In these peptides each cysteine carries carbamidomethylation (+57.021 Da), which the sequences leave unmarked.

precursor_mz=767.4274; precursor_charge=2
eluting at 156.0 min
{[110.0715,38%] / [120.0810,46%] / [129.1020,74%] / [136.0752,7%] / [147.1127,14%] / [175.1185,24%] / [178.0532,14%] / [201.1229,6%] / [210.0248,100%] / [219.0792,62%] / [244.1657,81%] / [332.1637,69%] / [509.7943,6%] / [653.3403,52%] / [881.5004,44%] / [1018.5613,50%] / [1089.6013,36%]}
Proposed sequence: SMILAHLPEINAPK
Confidence: 0.98
Mods: none
Theoretical neutral mass: 1532.8385 Da
Share of listed intensity explained: 73%
Source protein: Glycosyl transferase, group 2 family protein (PP_1793, Q88LY3)
Residues: 158-171
Precursor neutral mass: 1532.840 Da
Order not fixed by the main ion series: S1-M2, L7-A12
Interpreted peaks: Imm-H (110.0715), y1-H2O (129.1020), y1 (147.1127), b2 (219.0792), y2 (244.1657), b3 (332.1637), y9^2+ (509.7943), b6 (653.3403), y8 (881.5004), y9 (1018.5613), y10 (1089.6013)

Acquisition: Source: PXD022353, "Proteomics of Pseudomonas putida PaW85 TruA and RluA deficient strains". Material from Pseudomonas putida KT2440 was analysed. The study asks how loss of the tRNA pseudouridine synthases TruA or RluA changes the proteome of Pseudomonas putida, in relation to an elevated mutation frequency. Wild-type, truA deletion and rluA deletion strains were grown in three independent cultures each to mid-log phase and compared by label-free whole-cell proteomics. Experimental condition: strain: PaW85 (KT2440 isogenic); material: whole cells; genotype: rluA deletion; medium: M9 glucose + casamino acids; time: mid-log phase. Enzyme: trypsin. The peptides were measured on LTQ Orbitrap XL.